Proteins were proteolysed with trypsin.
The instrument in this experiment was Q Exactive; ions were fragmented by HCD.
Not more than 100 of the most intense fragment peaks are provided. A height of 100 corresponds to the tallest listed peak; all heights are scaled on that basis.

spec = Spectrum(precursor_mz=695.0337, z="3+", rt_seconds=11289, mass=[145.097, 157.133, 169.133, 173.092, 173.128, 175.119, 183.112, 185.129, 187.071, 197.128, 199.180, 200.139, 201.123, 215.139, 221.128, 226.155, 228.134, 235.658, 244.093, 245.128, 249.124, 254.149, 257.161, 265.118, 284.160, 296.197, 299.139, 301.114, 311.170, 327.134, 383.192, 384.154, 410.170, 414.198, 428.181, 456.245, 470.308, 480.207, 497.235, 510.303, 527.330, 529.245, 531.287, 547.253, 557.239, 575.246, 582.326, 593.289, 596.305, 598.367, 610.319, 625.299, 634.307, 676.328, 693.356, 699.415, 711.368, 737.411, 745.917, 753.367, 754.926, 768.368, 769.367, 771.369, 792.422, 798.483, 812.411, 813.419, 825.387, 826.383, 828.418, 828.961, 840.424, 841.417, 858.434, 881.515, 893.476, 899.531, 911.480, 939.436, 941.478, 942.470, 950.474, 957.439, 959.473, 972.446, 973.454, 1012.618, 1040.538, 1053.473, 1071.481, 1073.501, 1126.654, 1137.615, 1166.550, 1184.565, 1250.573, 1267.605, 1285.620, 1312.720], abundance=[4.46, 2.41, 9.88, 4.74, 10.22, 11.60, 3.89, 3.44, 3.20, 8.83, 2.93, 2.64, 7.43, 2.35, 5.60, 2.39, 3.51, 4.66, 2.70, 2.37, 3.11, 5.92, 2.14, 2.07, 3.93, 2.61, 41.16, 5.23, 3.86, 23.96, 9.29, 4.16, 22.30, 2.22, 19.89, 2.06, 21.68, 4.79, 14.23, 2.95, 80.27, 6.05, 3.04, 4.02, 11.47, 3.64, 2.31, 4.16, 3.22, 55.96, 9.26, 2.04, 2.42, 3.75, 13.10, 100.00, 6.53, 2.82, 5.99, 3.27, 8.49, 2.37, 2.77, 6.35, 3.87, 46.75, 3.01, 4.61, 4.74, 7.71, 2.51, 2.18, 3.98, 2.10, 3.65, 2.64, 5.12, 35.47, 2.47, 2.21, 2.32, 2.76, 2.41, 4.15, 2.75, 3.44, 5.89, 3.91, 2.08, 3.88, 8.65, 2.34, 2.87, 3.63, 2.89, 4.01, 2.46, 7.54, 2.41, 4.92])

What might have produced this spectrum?
YYTFPVGENLTVTAGPVVR
Assignment confidence: 99%
Could also be: none close

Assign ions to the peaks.
145.097 is int. TA-CO, 169.133 is int. PV-CO, 173.092 is int. TA, 173.128 is int. TV-CO, 175.119 is y1, 183.112 is int. TV-H2O, 187.071 is int. GE, 197.128 is int. PV, 200.139 is int. NL-CO, 201.123 is int. TV, 215.139 is int. LT, 221.128 is int. TF-CO, 228.134 is int. NL, 235.658 is y4²⁺, 244.093 is int. EN, 245.128 is int. FP, 249.124 is int. TF, 254.149 is int. PVG, 257.161 is y2-NH3, 265.118 is int. YT, 296.197 is int. PVV, 299.139 is a2, 301.114 is int. GEN, 327.134 is b2, 383.192 is int. PVGE, 410.170 is b3-H2O, 414.198 is int. GENL, 428.181 is b3, 470.308 is y4, 497.235 is int. PVGEN, 510.303 is y5-NH3, 527.330 is y5, 547.253 is a4, 557.239 is b4-H2O, 575.246 is b4, 598.367 is y6, 610.319 is int. PVGENL, 699.415 is y7, 745.917 is y15-H2O²⁺, 753.367 is b6-H2O, 754.926 is y15²⁺, 771.369 is b6, 798.483 is y8, 881.515 is y9-H2O, 899.531 is y9, 957.439 is b8, 1012.618 is y10, 1053.473 is b9-H2O, 1071.481 is b9, 1126.654 is y11, 1166.550 is b10-H2O, 1184.565 is b10, 1267.605 is b11-H2O, 1285.620 is b11, 1312.720 is y13

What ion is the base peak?
m/z 699.415 is identified as y7, representing the last 7 residues (TAGPVVR), charge 1+.

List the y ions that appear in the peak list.
y1, y4, y5, y6, y7, y8, y9, y10, y11, y13 and y15.